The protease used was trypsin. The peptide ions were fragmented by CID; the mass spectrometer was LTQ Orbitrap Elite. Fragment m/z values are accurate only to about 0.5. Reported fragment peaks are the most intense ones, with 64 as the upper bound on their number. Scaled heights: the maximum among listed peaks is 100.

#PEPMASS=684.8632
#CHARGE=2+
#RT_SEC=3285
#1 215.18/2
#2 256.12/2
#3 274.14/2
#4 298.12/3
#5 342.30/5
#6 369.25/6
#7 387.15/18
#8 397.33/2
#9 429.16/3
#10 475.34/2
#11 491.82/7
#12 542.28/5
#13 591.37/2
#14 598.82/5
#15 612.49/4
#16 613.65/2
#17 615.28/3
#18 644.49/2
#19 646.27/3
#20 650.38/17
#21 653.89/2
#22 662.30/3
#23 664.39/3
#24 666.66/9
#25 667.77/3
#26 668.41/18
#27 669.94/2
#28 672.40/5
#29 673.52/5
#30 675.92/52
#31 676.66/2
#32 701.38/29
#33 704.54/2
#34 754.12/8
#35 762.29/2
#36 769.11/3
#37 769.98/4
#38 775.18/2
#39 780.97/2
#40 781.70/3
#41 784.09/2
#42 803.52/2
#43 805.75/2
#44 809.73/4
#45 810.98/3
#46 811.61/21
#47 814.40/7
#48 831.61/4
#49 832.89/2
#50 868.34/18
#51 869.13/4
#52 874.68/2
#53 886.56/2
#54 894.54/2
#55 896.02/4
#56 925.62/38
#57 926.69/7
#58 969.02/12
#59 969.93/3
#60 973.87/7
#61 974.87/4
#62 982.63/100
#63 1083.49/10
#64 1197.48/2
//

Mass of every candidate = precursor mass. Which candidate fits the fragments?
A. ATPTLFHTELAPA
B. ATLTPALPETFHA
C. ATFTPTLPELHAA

B (ATLTPALPETFHA). b and y ions with a match: 4 for A, 11 for B and 2 for C.

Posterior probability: 0.99
Identified fragments: 475.34 [y4] | 701.38 [y6 +PE] | 814.40 [y7 +L] | 982.63 [y9 +PA] | 491.82 [y9(2+)] | 1083.49 [y10 +T] | 542.28 [y10(2+)] | 598.82 [y11(2+) +L] | 387.15 [b4] | 668.41 [b7 +PAL] | 894.54 [b9 +PE] | 369.25 [b4-H2O] | 650.38 [b7-H2O] | 675.92 [prec-H2O(2+)]